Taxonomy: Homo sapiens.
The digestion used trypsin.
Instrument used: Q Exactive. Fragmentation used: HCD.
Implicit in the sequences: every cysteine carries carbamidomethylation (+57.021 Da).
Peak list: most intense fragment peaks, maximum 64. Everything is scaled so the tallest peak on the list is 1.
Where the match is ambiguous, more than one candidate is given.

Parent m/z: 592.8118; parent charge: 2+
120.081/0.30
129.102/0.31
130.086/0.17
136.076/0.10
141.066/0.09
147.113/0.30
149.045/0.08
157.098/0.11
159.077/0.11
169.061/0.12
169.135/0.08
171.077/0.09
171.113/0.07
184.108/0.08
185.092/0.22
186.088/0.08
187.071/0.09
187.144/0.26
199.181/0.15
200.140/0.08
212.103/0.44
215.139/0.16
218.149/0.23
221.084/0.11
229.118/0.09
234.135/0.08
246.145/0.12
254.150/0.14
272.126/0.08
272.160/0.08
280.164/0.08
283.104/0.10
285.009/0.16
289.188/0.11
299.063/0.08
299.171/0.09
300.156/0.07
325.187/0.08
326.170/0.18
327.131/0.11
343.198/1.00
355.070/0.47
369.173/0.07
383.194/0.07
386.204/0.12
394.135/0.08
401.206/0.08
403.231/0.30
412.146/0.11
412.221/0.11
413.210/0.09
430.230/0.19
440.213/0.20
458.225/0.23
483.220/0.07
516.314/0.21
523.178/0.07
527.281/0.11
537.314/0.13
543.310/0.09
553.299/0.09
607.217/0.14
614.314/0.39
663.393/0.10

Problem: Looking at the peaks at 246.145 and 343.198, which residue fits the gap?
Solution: Observed 97.053, residue mass 97.053, matched to proline (P).

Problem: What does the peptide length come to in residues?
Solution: Number of residues: 12.

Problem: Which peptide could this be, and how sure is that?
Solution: ADLTGISPSPNL [confident]

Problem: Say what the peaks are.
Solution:
  246.15 y2 +NL
  343.20 y3 +P
  430.23 y4 +S
  527.28 y5 +P
  614.31 y6 +S
  187.07 b2 +AD
  300.16 b3 +L
  401.21 b4 +T
  458.23 b5 +G
  229.12 y2-NH3
  325.19 y3-H2O
  326.17 y3-NH3
  412.22 y4-H2O
  169.06 b2-H2O
  383.19 b4-H2O
  440.21 b5-H2O
  553.30 b6-H2O
  159.08 a2
  272.16 a3
  272.13 int. SPS

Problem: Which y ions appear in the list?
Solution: y2, y3, y4, y5 and y6.

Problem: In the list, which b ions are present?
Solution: b2, b3, b4 and b5.